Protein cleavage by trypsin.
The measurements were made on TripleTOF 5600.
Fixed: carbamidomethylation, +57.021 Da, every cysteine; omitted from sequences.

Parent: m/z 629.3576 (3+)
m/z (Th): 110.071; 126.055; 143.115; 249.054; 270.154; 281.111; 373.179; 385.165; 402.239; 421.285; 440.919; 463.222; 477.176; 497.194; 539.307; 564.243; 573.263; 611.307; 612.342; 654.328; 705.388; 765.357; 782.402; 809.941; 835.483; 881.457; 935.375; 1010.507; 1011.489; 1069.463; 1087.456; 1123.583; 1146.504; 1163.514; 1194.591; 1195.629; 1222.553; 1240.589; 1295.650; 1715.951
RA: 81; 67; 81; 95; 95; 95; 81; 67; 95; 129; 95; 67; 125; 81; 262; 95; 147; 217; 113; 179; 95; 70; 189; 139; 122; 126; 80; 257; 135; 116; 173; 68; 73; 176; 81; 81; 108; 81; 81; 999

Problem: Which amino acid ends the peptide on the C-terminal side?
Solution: R, that is, arginine.

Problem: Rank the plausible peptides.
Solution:
  GLPPILTALEVQDHNLR, firm, 99%

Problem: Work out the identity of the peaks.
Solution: H immonium (110.071); y4^2+ (270.154); y3 (402.239); y4 (539.307); y5 (654.328); y6-NH3 (765.357); y6 (782.402); y14^2+ (809.941); y7 (881.457); y8 (1010.507); y9 (1123.583); y11 (1295.650); y15 (1715.951)